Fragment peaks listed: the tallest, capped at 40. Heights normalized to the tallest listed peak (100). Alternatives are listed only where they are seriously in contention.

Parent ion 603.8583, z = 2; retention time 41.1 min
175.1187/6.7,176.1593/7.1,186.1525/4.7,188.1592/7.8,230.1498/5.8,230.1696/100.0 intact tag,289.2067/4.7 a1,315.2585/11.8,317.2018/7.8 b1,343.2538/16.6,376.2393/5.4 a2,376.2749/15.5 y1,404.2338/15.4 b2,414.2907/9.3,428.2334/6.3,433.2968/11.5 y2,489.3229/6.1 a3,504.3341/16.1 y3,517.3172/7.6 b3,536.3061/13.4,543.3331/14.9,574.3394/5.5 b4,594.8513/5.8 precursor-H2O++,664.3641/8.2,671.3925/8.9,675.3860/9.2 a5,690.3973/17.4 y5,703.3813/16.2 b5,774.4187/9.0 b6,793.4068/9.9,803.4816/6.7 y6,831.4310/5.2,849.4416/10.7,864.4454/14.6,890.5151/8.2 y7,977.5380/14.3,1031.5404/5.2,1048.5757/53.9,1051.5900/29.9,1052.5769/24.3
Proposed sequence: [TMT6plex]-SSLGEAGK[TMT6plex]
Estimated probability: 99%
Next best: none
Mods: a TMT 6/10/11-plex tag on the N-terminus and a TMT 6/10/11-plex tag on K8
Calculated mass: 1205.7021 Da
Error: -0.1 ppm
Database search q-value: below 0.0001
From protein: Uninflatable, isoform C (uif, E1JHA6)
Order taken from the database: none

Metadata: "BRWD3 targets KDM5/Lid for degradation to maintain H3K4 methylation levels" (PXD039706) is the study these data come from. Taxonomy: Drosophila melanogaster. Conditions of this sample: material: embryos; time: 18-24 h after egg laying; extract: anti-HA immunoprecipitation; mixed conditions: BRWD3-HA IP and Oregon-R control IP, 3 replicates each. The enzyme used for digestion was trypsin. Acquisition details: instrument Orbitrap Fusion, fragmentation HCD.